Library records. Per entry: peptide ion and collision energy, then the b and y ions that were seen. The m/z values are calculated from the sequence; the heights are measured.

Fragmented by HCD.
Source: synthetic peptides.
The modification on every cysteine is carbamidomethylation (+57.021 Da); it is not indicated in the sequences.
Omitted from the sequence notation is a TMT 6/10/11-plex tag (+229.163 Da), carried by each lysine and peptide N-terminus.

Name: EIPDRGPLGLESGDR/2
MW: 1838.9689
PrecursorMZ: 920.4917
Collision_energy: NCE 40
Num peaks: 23
175.119 86 y1
290.146 2 y2
347.167 5 y3
359.213 100 b1
434.199 33 y4
472.297 48 b2
563.242 3 y5
578.807 27 y11++
582.832 4 b9++
676.326 9 y6
684.377 29 b4
684.847 10 y13++
703.896 6 b11++
733.348 8 y7
741.389 21 y14++
833.436 17 b14++
840.478 9 b5
846.432 3 y8
897.499 3 b6
943.484 11 y9
1000.506 32 y10
1406.784 4 b11
1665.865 13 b14

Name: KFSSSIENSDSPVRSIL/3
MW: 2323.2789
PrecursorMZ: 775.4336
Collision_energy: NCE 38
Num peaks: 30
132.102 4 y1
245.186 3 y2
294.218 16 b1++
342.724 2 y6++
367.752 11 b2++
411.268 25 b3++
454.784 38 b4++
488.319 8 y4
498.300 87 b5++
554.842 28 b6++
587.428 12 b1
619.363 46 b7++
676.385 23 b8++
684.440 18 y6
719.901 5 b9++
734.497 3 b2
771.472 100 y7
777.414 44 b10++
820.930 12 b11++
886.499 8 y8
908.561 3 b4
918.991 2 b13++
973.531 12 y9
995.593 10 b5
1087.574 20 y10
1108.677 4 b6
1216.617 13 y11
1237.719 3 b7
1329.701 3 y12
1416.733 2 y13

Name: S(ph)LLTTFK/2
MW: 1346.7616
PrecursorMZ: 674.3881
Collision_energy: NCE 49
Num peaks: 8
376.276 100 y1
397.169 31 b1
523.344 64 y2
623.337 3 b3
624.392 38 y3
725.440 34 y4
838.524 10 y5
951.608 5 y6